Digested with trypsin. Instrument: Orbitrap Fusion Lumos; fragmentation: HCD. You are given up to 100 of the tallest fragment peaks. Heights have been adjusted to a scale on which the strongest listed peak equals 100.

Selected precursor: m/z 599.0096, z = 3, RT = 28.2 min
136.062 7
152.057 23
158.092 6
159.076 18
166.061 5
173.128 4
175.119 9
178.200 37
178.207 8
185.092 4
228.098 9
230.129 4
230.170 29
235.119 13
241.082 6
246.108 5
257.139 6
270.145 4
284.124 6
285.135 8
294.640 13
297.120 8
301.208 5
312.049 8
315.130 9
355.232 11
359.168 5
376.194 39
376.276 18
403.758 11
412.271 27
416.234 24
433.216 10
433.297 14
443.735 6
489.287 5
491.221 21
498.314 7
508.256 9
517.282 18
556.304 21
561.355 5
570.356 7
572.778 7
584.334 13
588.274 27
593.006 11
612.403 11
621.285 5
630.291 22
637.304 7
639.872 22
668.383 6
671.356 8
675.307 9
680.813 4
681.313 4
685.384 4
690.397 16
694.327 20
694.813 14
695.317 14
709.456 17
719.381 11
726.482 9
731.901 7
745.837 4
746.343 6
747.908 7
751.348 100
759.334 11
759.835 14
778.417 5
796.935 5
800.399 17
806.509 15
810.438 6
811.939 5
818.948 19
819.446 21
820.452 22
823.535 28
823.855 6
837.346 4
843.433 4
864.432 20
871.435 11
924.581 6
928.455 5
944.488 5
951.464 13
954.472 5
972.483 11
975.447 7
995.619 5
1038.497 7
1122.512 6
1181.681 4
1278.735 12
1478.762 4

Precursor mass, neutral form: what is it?
Take the m/z, subtract 1.00728, multiply what remains by 3, and you get 1794.007 Da.

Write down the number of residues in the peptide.
13 residues long.

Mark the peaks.
376.276 y1 +K[+229.1629] | 726.482 y4 +PPR | 823.535 y5 +P | 412.271 y5 2+ | 924.581 y6 +T | 995.619 y7 +A | 498.314 y7 2+ | 1181.681 y9 +GE | 1278.735 y10 +P | 639.872 y10 2+ | 690.397 y11 2+ +T | 747.908 y12 2+ +D | 301.208 b1 +[+229.1629]-A | 416.234 b2 +D | 517.282 b3 +T | 671.356 b5 +PG | 800.399 b6 +E | 871.435 b7 +A | 972.483 b8 +T | 612.403 y3-NH3 | 709.456 y4-NH3 | 355.232 y4-NH3 2+ | 806.509 y5-NH3 | 403.758 y5-NH3 2+ | 954.472 b8-H2O | 489.287 a3 | 944.488 a8 | 593.006 p-H2O 3+ | 270.145 internal ATP | 284.124 internal PGE | 230.170 whole tag

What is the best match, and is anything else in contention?
* [+229.1629]-ADTPGEATPPPRK[+229.1629] [0.99]

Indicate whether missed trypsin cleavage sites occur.
The chain stayed uncut after R12, which makes 1.

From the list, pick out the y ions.
y1, y4, y5, y6, y7, y9, y10, y11 and y12.

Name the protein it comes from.
LRP chaperone MESD (Mesd, Q9ERE7), residues 30 to 42.

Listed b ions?
b1, b2, b3, b5, b6, b7 and b8.